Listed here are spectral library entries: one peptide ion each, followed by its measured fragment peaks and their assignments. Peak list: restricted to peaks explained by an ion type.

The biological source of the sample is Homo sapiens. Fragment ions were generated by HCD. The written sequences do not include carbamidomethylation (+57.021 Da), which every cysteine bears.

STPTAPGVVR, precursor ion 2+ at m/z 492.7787
(155.082,35) [internal PG]  (161.093,90) [a2]  (171.114,170) [internal TP-CO]  (175.120,108) [y1]  (181.098,291) [internal TP-H2O]
(189.088,70) [b2]  (199.109,177) [internal TP]  (252.135,252) [internal PTA-H2O]  (254.151,42) [internal PGV]  (257.163,19) [y2-NH3]
(264.170,83) [y5^2]  (270.146,66) [internal PTA]  (274.188,19) [y2]  (299.689,20) [y6^2]  (353.221,42) [internal PGVV]
(398.739,295) [y8^2]  (430.279,66) [y4]  (483.774,28) [parent-H2O^2]  (510.306,58) [y5-NH3]  (523.289,15) [internal PTAPGV]
(527.333,1000) [y5]  (581.347,29) [y6-NH3]  (598.370,592) [y6]  (681.409,27) [y7-H2O]  (699.418,503) [y7]
(778.458,46) [y8-H2O]  (796.471,371) [y8]
Confidence in the match: confident

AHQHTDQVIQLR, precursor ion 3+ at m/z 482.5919
(101.071,201) [Q immonium]  (110.072,493) [H immonium]  (175.119,340) [y1]  (181.108,117) [a2]  (209.103,421) [b2]
(237.614,94) [b4^2]  (266.124,120) [internal HQ]  (288.139,84) [b5^2]  (288.202,150) [y2]  (336.645,106) [b6-H2O^2]
(337.164,140) [b3]  (345.651,291) [b6^2]  (409.680,360) [b7^2]  (416.262,491) [y3]  (474.219,111) [b4]
(529.346,1000) [y4]  (610.332,94) [y10-H2O^2]  (628.414,414) [y5]  (690.298,140) [b6]  (739.447,180) [y6-NH3]
(756.470,244) [y6]  (818.352,138) [b7]  (871.496,117) [y7]
Confidence in the match: confident

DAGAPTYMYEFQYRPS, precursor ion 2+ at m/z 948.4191
(101.071,65) [Q immonium]  (120.081,146) [F immonium]  (136.075,135) [Y immonium]  (159.076,121) [a2]  (171.113,116) [internal PT-CO]
(181.097,105) [internal PT-H2O]  (187.071,333) [b2]  (199.107,177) [internal PT]  (203.103,114) [y2]  (244.093,1000) [b3]
(315.130,269) [b4]  (344.161,117) [internal PTY-H2O]  (359.203,133) [y3]  (362.171,137) [internal PTY]  (522.264,149) [y4]
(650.323,179) [y5]  (791.348,136) [y12^2]  (791.852,167) [y12^2+i]  (797.394,237) [y6]  (926.432,167) [y7]
(927.435,186) [y7+i]  (1089.504,441) [y8]  (1220.545,325) [y9]  (1383.595,274) [y10]  (1484.649,112) [y11]
(1581.705,368) [y12]  (1582.711,436) [y12+i]
Confidence in the match: confident

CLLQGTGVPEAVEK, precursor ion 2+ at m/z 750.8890
(129.102,232) [y1-H2O]  (130.087,38) [y1-NH3]  (147.113,127) [y1]  (186.087,38) [internal QG]  (227.103,38) [internal PE]
(242.150,182) [internal LQ]  (258.146,51) [y2-H2O]  (276.155,135) [y2]  (298.141,76) [internal PEA]  (375.225,41) [y3]
(397.206,90) [internal VPEA]  (446.262,103) [y4]  (498.238,100) [b4-NH3]  (548.787,180) [y11-H2O^2]  (555.261,130) [b5-NH3]
(656.303,43) [b6-NH3]  (672.355,1000) [y6]  (771.422,42) [y7]  (828.446,280) [y8]  (929.492,148) [y9]
(986.508,396) [y10]  (1097.540,104) [y11-NH3]
Confidence in the match: confident

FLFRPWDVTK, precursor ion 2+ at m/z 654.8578
(101.107,31) [K immonium]  (120.081,541) [F immonium]  (129.102,427) [y1-H2O]  (130.086,356) [y1-NH3]  (147.112,494) [y1]
(173.128,29) [internal VT-CO]  (201.122,33) [internal VT]  (230.150,147) [y2-H2O]  (233.164,344) [a2]  (248.160,474) [y2]
(261.159,151) [b2]  (347.228,161) [y3]  (399.166,68) [internal PWD]  (462.257,40) [y4]  (481.746,54) [b7^2]
(564.329,114) [b4]  (745.386,87) [y6]  (819.469,31) [a6]  (847.464,38) [b6]  (884.454,38) [y7-NH3]
(962.486,1000) [b7]  (1048.557,125) [y8]  (1061.554,216) [b8]  (1134.609,73) [a9]  (1162.605,105) [b9]
Confidence in the match: confident